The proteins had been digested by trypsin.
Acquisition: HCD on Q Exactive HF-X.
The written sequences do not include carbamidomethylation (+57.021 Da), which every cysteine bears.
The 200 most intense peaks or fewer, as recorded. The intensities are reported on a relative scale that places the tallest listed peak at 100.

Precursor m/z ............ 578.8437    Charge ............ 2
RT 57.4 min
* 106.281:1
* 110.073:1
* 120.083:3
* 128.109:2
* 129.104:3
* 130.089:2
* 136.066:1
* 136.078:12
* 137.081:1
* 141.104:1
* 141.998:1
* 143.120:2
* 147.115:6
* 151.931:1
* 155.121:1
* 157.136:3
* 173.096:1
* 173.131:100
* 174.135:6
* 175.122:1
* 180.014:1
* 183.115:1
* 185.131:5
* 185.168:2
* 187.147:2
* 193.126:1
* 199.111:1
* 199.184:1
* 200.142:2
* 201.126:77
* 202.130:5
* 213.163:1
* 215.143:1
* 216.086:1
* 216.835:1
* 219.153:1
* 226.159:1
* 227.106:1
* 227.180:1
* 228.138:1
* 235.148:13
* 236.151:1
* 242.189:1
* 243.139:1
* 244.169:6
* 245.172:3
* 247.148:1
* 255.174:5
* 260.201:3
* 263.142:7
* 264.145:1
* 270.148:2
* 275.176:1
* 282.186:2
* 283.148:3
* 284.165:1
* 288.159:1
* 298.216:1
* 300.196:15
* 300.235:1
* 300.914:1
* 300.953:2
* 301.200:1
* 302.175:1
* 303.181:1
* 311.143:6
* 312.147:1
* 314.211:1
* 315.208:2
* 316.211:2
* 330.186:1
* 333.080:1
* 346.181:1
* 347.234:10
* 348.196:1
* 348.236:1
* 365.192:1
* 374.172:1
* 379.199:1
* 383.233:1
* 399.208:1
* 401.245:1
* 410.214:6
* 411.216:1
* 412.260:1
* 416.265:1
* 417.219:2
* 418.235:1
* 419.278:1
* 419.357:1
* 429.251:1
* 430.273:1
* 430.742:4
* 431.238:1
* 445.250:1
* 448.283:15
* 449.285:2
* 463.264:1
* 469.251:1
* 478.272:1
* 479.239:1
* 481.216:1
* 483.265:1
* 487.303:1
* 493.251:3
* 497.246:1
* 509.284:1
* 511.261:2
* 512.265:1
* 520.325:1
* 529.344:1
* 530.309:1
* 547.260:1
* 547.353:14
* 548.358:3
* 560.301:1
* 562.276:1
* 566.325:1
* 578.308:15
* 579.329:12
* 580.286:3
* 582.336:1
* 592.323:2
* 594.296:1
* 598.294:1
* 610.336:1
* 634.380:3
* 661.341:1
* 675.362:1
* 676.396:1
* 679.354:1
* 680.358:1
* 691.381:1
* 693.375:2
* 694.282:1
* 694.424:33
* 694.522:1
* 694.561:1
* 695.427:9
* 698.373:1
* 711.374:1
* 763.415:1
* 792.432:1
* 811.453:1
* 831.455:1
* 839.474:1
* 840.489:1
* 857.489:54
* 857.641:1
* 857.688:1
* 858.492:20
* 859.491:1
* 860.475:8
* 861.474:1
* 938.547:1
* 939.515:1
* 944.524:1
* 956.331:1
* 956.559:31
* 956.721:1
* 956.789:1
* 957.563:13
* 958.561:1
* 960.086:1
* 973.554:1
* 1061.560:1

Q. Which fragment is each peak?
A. 147.115 y1 +K | 260.201 y2 +L | 347.234 y3 +S | 448.283 y4 +T | 547.353 y5 +V | 694.424 y6 +F | 857.489 y7 +Y | 429.251 y7++ | 956.559 y8 +V | 201.126 b2 +SL | 300.196 b3 +V | 463.264 b4 +Y | 610.336 b5 +F | 129.104 y1-H2O | 130.089 y1-NH3 | 242.189 y2-H2O | 430.273 y4-H2O | 529.344 y5-H2O | 839.474 y7-H2O | 938.547 y8-H2O | 183.115 b2-H2O | 282.186 b3-H2O | 445.250 b4-H2O | 592.323 b5-H2O | 173.131 a2 | 582.336 a5 | 185.168 int(LV-CO) | 213.163 int(LV) | 219.153 int(FV-CO) | 235.148 int(VY-CO) | 247.148 int(FV) | 263.142 int(VY) | 270.148 int(VTS-H2O) | 283.148 int(YF-CO) | 284.165 int(TSL-H2O) | 288.159 int(VTS) | 302.175 int(TSL) | 311.143 int(YF) | 330.186 int(FVT-H2O) | 348.196 int(FVT) | 401.245 int(VTSL) | 410.214 int(VYF) | 509.284 int(VYFV) | 511.261 int(YFVT) | 120.083 imm. F | 136.078 imm. Y | 137.081 imm. Y isotope | 174.135 a2 isotope | 202.130 b2 isotope | 236.151 int(VY-CO) isotope | 264.145 int(VY) isotope | 312.147 int(YF) isotope | 348.236 y3 isotope | 411.216 int(VYF) isotope | 449.285 y4 isotope | 512.265 int(YFVT) isotope | 548.358 y5 isotope | 695.427 y6 isotope | 858.492 y7 isotope | 859.491 y7 2nd isotope | 957.563 y8 isotope | 958.561 y8 2nd isotope

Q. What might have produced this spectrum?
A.
#1 SLVYFVTSLK, probability 99%
Probable co-eluting peptide: ALLPEFALAGR [z=2] - 175.122 y1 | 185.131 b2 | 298.216 b3 | 303.181 y3 | 416.265 y4 | 487.303 y5 | 634.380 y6 | 860.475 y8